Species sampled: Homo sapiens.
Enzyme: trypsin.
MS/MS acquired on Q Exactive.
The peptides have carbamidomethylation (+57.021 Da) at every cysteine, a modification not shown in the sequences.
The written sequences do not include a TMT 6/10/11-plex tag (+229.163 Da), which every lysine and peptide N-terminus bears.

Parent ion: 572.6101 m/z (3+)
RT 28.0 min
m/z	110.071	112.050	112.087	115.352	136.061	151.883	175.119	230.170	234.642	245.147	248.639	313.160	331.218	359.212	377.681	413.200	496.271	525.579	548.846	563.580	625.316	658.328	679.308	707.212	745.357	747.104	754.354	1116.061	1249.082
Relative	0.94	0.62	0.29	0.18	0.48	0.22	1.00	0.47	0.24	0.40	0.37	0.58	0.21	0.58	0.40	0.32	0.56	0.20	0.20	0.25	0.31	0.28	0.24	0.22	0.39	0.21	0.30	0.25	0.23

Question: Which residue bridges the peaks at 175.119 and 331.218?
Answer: Gap of 156.099 observed, consistent with residue mass 156.101 for arginine (R).

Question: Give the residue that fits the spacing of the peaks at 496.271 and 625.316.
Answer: Gap of 129.045 observed, consistent with residue mass 129.043 for glutamate (E).

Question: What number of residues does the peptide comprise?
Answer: Residue count: 13.

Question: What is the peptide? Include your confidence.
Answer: EHEEAESGEGTRR [confident, 99%]

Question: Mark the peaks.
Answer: 175.119 y1 | 110.071 immonium H | 359.212 b1 | 313.160 b3^2+ | 496.271 b2 | 230.170 intact tag | 245.147 y4^2+ | 377.681 b4^2+ | 745.357 y7-NH3 | 248.639 b2^2+ | 413.200 b5^2+ | 625.316 b3 | 754.354 b4 | 112.087 immonium R-NH3 | 658.328 y6-NH3 | 679.308 y12^2+ | 331.218 y2

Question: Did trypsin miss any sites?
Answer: 1 found, after R12.

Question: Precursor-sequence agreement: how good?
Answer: We calculate m/z 572.6097, so the error is +0.7 ppm.

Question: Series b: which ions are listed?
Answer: b1, b2, b3, b4 and b5.